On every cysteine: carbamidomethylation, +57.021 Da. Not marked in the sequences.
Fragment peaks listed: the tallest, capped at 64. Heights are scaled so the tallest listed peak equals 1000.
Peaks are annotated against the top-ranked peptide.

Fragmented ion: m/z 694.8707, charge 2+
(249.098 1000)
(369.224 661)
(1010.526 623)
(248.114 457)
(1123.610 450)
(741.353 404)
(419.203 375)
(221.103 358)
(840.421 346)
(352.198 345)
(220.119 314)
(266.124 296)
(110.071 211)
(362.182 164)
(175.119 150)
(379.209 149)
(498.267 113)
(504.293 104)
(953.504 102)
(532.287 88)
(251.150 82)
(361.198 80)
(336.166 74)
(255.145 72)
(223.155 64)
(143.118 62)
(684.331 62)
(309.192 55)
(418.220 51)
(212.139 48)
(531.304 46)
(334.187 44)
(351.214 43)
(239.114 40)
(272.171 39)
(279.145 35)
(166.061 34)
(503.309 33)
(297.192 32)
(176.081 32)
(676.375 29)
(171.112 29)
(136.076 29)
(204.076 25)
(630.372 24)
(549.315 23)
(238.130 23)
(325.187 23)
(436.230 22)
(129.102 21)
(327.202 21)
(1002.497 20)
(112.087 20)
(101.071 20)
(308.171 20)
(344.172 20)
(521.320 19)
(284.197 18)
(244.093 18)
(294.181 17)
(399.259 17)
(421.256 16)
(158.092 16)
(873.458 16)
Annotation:
ion	m/z
a1	101.07
Imm-H	110.07
Imm-R-NH3	112.09
int LG-CO	143.12
y1-NH3	158.09
int LG	171.11
y1	175.12
int HL-CO	223.16
a2	238.13
int GGE	244.09
b2-H2O	248.11
b2-NH3	249.10
int HL	251.15
y2-NH3	255.15
b2	266.12
y2	272.17
int LGL	284.20
int HLG	308.17
int GLVG	327.20
a3	351.21
y3-NH3	352.20
b3-H2O	361.20
b3-NH3	362.18
y3	369.22
b3	379.21
b4-H2O	418.22
b4-NH3	419.20
int HLGL	421.26
b4	436.23
y4	498.27
a5	521.32
b5-H2O	531.30
b5-NH3	532.29
b5	549.32
b6-H2O	630.37
y6	684.33
y7	741.35
y8	840.42
b9-H2O	873.46
y9	953.50
b10-H2O	1002.50
y10	1010.53
y11	1123.61
Top candidate: QHLGLVGGEEPPR [99%]
Molecular formula: C60H97N19O19 | Theoretical neutral mass: 1387.7208 Da | Error: +4.3 ppm | Explained intensity: 83% | Source protein: Platelet glycoprotein V (GP5, P40197) | Protein positions: 438-450 | Organism: Homo sapiens | Precursor neutral mass: 1387.727 Da | Residues whose order the peaks leave open: Q1-H2, G8-E9

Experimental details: Sample origin: Homo sapiens. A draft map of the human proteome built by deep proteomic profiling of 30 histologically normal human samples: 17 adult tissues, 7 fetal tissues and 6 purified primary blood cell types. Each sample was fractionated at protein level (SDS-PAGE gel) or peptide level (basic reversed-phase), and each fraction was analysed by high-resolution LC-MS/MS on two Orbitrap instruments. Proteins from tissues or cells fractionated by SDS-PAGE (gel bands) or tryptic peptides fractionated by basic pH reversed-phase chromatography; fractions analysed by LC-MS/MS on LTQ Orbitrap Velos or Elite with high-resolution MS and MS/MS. The sample: clinical group: histologically normal; time: adult; material: platelets; extract: basic reversed-phase peptide fractionation; method: basic reversed-phase fractionation, LTQ Orbitrap Velos; fraction: 16. Proteolysis: trypsin. Precursors were fragmented using HCD.